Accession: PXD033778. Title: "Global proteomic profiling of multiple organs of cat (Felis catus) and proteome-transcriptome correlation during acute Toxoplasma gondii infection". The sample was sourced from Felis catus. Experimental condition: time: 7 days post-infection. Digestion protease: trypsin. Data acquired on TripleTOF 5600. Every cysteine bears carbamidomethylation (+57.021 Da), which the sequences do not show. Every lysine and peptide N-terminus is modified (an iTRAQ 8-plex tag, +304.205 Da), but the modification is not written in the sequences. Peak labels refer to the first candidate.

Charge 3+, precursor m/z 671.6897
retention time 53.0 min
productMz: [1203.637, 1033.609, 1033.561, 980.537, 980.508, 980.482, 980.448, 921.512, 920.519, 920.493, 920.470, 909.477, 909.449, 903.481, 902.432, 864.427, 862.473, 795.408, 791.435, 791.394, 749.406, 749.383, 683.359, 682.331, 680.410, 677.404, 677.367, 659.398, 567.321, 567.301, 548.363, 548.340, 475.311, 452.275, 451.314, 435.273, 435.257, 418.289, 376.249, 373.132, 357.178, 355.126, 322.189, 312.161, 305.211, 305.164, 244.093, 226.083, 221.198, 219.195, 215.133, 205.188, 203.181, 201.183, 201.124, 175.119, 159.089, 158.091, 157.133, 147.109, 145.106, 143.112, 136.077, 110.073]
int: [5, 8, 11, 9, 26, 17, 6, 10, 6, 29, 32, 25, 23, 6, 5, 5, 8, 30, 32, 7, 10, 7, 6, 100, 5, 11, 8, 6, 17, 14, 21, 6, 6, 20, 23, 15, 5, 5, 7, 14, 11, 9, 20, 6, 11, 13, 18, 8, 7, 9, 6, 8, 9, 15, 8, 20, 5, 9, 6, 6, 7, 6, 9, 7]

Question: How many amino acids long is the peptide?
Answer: 14 residues.

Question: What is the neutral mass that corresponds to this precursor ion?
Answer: A neutral mass of 2012.047 Da follows from (m/z − 1.00728) × 3.

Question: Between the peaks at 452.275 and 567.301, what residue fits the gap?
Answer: A gap of 115.026 fits aspartate (D), residue mass 115.027.

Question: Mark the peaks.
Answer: 682.331 b3, 791.435 y6, 795.408 b4, 920.493 y7, 980.508 b6, 909.449 b5, 548.363 y4, 452.275 b1, 175.119 y1, 322.189 y2, 244.093 EN internal, 435.273 y3, 567.301 b2, 373.132 ENE internal, 305.164 y2-NH3, 305.211 intact tag, 357.178 IEN internal, 1033.561 y8, 677.404 y5, 158.091 y1-NH3, 355.126 ENE-H2O internal, 226.083 EN-H2O internal, 659.398 y5-H2O

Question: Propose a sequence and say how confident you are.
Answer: FDDLNAIENELIFR (0.99)

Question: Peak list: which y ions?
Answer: y1, y2, y3, y4, y5, y6, y7 and y8.

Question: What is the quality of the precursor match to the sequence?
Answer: Error in ppm: -2.4 (calculated m/z 671.6913).

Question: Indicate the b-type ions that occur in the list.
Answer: b1, b2, b3, b4, b5 and b6.